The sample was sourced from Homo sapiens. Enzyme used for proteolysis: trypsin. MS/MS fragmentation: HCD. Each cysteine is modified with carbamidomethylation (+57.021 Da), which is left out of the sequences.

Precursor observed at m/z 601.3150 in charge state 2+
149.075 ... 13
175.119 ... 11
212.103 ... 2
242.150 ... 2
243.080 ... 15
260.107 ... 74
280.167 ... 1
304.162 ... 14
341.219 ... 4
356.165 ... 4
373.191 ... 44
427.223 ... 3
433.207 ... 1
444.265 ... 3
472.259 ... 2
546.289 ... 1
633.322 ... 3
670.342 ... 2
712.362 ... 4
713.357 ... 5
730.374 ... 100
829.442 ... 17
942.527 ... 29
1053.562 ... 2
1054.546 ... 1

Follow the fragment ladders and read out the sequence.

A neutral mass of 1200.615 Da follows from the precursor at m/z 601.3150 with charge 2+.

Stepping through the y ions from the C-terminus, beginning from water plus a proton (19.018):
y1 175.119: +156.101 = R
y2 304.162: +129.043 = E
y3 433.207: +129.045 = E
y4 546.289: +113.082 = L/I
y5 633.322: +87.033 = S
y6 730.374: +97.052 = P
y7 829.442: +99.068 = V
y8 942.527: +113.085 = L/I
Delta mass, final y ion to intact peptide (MH+): 259.10 = tentatively C(+57.02) + V, or M + Q, order unknown

b ladder from the N-terminus, baseline proton = 1.007:
b2 260.107: +259.100 = tentatively C(+57.02) + V, or M + Q, order unknown
b3 373.191: +113.084 = L/I
b4 472.259: +99.068 = V

These steps get as far as {259.100}LVPSLEER, leaving the gaps open. Read L as L or I.

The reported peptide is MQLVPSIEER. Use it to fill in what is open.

259.100 Da is MQ, whose residues add up to 259.099.
Calculated mass 1200.617 Da; observed 1200.615 Da.

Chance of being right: 0.99
Annotation: 175.119 = y(1) | 242.150 = internal QL | 243.080 = b(2)-NH3 | 260.107 = b(2) | 304.162 = y(2) | 341.219 = internal QLV | 356.165 = b(3)-NH3 | 373.191 = b(3) | 427.223 = internal PSIE | 433.207 = y(3) | 444.265 = a(4) | 472.259 = b(4) | 546.289 = y(4) | 633.322 = y(5) | 712.362 = y(6)-H2O | 730.374 = y(6) | 829.442 = y(7) | 942.527 = y(8) | 1053.562 = y(9)-NH3